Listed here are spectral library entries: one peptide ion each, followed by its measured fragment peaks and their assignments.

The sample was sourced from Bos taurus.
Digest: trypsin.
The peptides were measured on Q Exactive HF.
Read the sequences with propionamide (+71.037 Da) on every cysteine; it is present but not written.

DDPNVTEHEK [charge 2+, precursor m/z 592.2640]
83.94 3
84.08 7 imm K-NH3
88.04 4 a1
110.07 3 imm H
129.10 9 y1-H2O
147.11 8 y1
167.08 4
175.12 5
184.11 5 internal PN-CO
185.06 11
203.07 14 a2
212.10 33 internal PN
231.06 11 b2
248.96 3
258.14 4 y2-H2O
263.11 32
267.11 4 internal EH
288.20 7
303.58 5
311.17 10 internal PNV
327.13 4
368.16 3
378.13 11
382.40 4
413.21 9 y3
420.20 3
442.16 4 b4
468.23 7 y8-H2O 2+
468.65 3
468.72 19 y8-NH3 2+
477.24 100 y8 2+
528.28 13
528.52 3
532.29 3
534.75 4 y9 2+
583.75 4 p-NH3 2+
643.30 31 y5
664.29 3
700.15 3
742.37 18 y6
839.38 3 y7-NH3
856.42 16 y7
867.38 8
908.40 3
953.46 13 y8
Chance of being right: 0.99